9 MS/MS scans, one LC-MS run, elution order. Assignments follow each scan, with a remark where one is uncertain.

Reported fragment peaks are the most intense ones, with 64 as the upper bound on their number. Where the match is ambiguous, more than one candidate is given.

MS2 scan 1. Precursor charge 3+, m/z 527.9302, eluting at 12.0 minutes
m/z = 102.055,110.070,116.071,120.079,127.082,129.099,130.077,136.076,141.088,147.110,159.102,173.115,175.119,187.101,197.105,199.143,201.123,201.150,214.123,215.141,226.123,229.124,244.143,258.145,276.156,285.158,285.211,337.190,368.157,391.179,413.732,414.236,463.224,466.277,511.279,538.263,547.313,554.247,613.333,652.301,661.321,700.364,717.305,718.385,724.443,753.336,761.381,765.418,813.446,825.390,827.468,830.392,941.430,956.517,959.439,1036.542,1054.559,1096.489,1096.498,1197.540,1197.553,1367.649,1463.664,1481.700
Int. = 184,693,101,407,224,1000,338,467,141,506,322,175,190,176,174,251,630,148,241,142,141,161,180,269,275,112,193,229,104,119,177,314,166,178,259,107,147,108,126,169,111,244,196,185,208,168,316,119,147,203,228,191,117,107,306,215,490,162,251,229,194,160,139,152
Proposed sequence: VNAVTHELYYDEK isolated at M+1
Conf.: 90%
Close rivals: nothing close
Molecular formula: C71H105N17O24; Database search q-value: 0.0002
Fragment matches: 102.06 imm E, 110.07 imm H, 136.08 imm Y, 258.15 y2-H2O, 276.16 y2, 285.16 b3, 368.16 THE internal, 391.18 y3, 554.25 y4, 717.31 y5, 830.39 y6, 941.43 y7-H2O, 959.44 y7, 1096.50 y8, 1197.54 y9, 1367.65 y11, 1463.66 y12-H2O, 1481.70 y12

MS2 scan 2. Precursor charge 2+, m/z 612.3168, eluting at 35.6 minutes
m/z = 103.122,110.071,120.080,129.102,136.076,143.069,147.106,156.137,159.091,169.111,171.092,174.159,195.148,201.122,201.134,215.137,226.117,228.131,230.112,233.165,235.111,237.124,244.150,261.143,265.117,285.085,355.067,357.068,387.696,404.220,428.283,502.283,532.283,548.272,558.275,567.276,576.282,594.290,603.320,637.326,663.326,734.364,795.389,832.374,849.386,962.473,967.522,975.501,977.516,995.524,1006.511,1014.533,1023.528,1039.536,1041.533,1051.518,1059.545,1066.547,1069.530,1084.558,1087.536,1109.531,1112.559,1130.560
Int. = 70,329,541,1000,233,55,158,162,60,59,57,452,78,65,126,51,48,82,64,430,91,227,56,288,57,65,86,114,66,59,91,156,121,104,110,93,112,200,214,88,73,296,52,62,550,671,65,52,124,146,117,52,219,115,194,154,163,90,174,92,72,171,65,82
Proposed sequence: IFLDMAQTQR isolated at M+1
Conf.: 99%
Close rivals: nothing close
Molecular formula: C53H87N15O16S; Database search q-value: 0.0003
Fragment matches: 120.08 imm F, 233.17 a2, 404.22 y3, 532.28 y4, 603.32 y5, 734.36 y6, 849.39 y7, 962.47 y8, 1109.53 y9

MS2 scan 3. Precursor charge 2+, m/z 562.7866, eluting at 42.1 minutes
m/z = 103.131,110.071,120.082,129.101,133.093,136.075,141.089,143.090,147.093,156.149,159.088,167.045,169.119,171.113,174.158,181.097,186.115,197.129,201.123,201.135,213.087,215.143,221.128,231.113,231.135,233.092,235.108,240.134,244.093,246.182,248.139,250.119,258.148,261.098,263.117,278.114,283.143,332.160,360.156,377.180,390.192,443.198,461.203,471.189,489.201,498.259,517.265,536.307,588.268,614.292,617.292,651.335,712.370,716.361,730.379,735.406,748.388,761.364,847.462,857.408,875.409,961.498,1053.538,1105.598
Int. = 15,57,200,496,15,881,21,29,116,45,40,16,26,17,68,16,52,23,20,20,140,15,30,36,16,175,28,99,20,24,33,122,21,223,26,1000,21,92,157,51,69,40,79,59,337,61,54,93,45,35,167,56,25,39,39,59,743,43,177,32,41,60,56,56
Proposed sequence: YNVPDFEKI
Conf.: 99%
Close rivals: nothing close
Molecular formula: C53H77N11O16; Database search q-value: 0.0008
Fragment matches: 120.08 imm F, 136.08 imm Y, 197.13 VP internal, 213.09 PD internal, 250.12 a2, 278.11 b2, 360.16 b3-NH3, 377.18 b3, 489.20 PDFE internal, 536.31 y4, 617.29 PDFEK internal, 651.34 y5, 730.38 y6-H2O, 748.39 y6, 847.46 y7, 961.50 y8

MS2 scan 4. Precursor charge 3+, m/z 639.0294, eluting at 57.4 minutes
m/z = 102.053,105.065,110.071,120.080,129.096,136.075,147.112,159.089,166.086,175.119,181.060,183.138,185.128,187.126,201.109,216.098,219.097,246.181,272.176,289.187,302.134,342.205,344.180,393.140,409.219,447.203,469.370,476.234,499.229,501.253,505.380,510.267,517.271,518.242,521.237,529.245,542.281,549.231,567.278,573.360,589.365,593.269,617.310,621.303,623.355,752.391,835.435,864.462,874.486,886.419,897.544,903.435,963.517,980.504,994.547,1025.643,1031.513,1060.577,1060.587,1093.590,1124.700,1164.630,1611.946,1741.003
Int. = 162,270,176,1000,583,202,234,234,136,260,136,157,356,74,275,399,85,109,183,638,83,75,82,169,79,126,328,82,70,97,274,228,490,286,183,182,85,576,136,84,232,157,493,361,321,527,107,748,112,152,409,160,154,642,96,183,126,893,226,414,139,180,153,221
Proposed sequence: TAEIM(+15.99)NLVKPIIDNVVK isolated at M+2
Conf.: 45%
Close rivals: TAEIM(+15.99)N(+0.98)LVKPIIDNVVK isolated at M+1, probability 20%; anything else, probability 35%
The extra dalton could be deamidation or an isotope peak.
Fragment matches, assuming the first: 147.11 y1, 246.18 y2, 302.13 b3, 897.54 y8, 1124.70 y10, 1611.95 y14, 1741.00 y15

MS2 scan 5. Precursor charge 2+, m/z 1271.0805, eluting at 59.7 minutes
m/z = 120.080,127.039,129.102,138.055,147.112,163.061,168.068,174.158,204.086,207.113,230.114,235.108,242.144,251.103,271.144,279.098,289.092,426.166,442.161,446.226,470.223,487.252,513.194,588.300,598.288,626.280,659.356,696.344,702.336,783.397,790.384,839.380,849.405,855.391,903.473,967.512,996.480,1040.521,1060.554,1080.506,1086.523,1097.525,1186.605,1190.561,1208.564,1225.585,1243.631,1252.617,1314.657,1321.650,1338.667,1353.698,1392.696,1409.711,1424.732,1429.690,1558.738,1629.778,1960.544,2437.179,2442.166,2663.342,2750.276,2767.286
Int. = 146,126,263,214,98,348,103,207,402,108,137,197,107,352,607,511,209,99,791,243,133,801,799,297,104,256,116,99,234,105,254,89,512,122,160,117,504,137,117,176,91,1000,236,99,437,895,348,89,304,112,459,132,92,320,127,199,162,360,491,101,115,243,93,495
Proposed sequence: unassigned

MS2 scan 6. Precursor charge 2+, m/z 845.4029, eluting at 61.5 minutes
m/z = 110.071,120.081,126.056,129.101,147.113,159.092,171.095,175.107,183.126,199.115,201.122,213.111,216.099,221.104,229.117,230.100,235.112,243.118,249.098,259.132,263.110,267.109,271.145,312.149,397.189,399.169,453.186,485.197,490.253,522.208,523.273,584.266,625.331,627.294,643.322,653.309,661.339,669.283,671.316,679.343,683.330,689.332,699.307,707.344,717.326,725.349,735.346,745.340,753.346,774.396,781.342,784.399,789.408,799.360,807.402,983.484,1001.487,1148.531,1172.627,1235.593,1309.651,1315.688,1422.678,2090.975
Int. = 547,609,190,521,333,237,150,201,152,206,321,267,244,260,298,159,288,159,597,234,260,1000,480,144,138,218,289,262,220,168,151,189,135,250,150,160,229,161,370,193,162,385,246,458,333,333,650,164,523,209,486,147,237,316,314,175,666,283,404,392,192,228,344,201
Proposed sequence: EHWSFPDWIDLDK isolated at M+2
Conf.: 90%
Close rivals: nothing close
Molecular formula: C80H106N18O23; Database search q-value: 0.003
Fragment matches: 110.07 imm H, 120.08 imm F, 129.10 y1-H2O, 147.11 y1, 159.09 imm W, 249.10 b2-H2O, 267.11 b2, 399.17 PDW internal, 453.19 b3, 490.25 y4, 522.21 b4-H2O, 669.28 b5-H2O, 789.41 y6, 983.48 y8-H2O, 1001.49 y8, 1235.59 y10

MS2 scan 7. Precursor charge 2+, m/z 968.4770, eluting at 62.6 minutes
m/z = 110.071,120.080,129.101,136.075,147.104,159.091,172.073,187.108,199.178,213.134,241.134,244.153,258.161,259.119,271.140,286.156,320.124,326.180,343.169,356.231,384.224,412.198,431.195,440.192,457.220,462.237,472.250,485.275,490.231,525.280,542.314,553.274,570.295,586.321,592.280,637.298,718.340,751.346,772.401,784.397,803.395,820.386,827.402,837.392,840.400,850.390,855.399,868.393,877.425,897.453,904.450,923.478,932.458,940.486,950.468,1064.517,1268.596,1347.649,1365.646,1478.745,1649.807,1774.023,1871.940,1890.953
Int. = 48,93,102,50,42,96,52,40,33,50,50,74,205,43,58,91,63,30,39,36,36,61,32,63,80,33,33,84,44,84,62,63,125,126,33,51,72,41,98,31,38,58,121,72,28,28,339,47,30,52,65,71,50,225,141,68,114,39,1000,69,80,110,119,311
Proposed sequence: WVGNLPGFEYWTGPSPK isolated at M+1
Conf.: 99%
Close rivals: nothing close
Molecular formula: C94H127N21O24; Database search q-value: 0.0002
Fragment matches: 120.08 imm F, 136.08 imm Y, 159.09 imm W, 172.07 GN internal, 258.16 a2, 271.14 VGN internal, 286.16 b2, 384.22 VGNL internal, 431.20 PGFE internal, 440.19 b4-NH3, 457.22 b4, 485.28 y5, 542.31 a5, 553.27 b5-NH3, 570.30 b5, 586.32 y6, 772.40 y7, 1064.52 y9, 1268.60 y11, 1347.65 y12-H2O, 1365.65 y12, 1478.75 y13, 1649.81 y15

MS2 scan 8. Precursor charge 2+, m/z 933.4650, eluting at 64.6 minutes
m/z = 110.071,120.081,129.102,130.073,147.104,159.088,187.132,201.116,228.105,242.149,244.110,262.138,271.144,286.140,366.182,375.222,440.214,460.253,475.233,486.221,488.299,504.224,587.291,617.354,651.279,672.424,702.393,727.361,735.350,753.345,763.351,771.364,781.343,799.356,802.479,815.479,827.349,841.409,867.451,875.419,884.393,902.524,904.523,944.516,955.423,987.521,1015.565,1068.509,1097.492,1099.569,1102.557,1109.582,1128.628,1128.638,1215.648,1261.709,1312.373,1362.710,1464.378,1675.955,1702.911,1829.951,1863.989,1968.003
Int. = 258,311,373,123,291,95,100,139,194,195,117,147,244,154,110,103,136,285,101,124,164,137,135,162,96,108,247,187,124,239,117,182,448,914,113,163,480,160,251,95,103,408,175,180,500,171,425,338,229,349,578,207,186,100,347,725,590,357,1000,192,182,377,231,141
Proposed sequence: LGN(+0.98)AM(+15.99)FIDEQLELLDK
Conf.: 95%
Close rivals: nothing close
Molecular formula: C82H132N18O29S; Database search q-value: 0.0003
Fragment matches: 120.08 imm F, 129.10 y1-H2O, 262.14 y2, 286.14 b3, 375.22 y3, 440.21 b5-CH4SO, 488.30 y4, 617.35 y5, 651.28 b6, 987.52 y8, 1102.56 y9, 1215.65 y10, 1362.71 y11

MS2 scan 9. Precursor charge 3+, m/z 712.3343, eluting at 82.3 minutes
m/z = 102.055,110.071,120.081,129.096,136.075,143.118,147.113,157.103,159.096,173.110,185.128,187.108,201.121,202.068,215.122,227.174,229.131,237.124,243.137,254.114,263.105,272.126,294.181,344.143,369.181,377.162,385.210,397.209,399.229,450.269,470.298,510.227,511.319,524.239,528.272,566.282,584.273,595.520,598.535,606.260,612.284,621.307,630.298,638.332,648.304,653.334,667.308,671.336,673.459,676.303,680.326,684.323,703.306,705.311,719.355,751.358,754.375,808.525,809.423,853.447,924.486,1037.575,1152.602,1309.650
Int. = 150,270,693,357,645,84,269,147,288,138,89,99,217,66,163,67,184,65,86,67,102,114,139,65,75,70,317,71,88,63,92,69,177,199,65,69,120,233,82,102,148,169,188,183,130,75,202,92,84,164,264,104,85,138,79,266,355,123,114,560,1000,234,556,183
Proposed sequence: FDVDEVLYSSDLAGVFDDK isolated at M+1
Conf.: 80%
Close rivals: anything else, probability 20%
Fragment matches: 102.06 imm E, 120.08 imm F, 136.08 imm Y, 147.11 y1, 263.11 b2, 344.14 VDE internal, 377.16 y3, 524.24 y4, 680.33 y6, 705.31 b6, 751.36 y7

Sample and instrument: Digested with trypsin.